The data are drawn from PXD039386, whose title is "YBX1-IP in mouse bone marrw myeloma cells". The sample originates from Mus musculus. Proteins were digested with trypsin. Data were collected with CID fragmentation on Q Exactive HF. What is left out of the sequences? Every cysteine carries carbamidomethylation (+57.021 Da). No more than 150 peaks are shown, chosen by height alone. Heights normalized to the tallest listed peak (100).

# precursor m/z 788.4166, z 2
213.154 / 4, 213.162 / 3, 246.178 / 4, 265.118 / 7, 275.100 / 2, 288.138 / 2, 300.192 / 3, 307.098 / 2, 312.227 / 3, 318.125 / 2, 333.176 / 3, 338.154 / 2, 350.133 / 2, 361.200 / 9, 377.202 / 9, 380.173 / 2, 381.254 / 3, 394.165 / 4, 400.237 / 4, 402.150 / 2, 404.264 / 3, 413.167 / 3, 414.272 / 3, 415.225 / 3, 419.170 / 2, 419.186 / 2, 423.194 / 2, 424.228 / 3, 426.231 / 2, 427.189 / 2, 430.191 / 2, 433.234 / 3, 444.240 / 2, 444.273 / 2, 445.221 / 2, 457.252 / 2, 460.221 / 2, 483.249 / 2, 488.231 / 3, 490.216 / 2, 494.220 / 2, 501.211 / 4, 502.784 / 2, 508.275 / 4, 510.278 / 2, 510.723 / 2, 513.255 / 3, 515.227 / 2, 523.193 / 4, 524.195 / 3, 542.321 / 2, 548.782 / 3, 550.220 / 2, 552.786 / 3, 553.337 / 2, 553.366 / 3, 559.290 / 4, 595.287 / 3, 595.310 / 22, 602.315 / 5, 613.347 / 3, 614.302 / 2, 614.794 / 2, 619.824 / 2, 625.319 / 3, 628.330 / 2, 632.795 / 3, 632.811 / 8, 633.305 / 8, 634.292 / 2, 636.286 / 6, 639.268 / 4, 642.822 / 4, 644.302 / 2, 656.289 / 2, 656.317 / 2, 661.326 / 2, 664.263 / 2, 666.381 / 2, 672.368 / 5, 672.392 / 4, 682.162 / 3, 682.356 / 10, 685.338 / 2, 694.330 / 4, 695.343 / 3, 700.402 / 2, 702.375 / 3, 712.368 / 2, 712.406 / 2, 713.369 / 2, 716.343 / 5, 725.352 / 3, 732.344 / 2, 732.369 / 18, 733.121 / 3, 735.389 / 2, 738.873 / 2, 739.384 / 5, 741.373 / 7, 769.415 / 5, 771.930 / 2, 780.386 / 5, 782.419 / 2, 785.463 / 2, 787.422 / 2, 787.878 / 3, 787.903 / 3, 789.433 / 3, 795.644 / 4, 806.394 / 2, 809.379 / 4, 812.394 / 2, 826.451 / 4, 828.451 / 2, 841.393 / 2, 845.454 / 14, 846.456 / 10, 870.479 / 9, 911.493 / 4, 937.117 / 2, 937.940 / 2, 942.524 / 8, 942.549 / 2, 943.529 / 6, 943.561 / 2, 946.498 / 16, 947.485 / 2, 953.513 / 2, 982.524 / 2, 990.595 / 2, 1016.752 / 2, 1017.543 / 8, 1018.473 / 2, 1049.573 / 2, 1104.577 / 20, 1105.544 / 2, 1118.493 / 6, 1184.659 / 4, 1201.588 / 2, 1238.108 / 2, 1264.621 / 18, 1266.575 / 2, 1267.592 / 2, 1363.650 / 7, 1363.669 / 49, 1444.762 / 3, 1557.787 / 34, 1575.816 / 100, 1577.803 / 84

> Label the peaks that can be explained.
213.16 b2; 246.18 y2; 312.23 b3; 350.13 internal SFD; 460.22 internal IVCS; 508.28 y4; 552.79 y10^2+; 559.29 b5; 595.31 y5; 632.81 y11^2+; 713.37 b7-H2O; 732.37 y6; 738.87 y13^2+; 826.45 b8-H2O; 845.45 y7; 846.46 y7 isotope; 946.50 y8; 1017.54 y9; 1104.58 y10; 1264.62 y11; 1363.67 y12; 1575.82 precursor

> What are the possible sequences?
VIVCSATLHSFDVK (confident)

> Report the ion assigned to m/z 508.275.
The ion at m/z 508.275 is y4, corresponding to the last 4 residues (FDVK), charge 1+.

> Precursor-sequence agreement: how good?
theoretical_mz=788.4136; error=+3.8 ppm.

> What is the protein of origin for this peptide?
ATP-dependent RNA helicase DDX1 (Ddx1, Q91VR5), residues 403 to 416.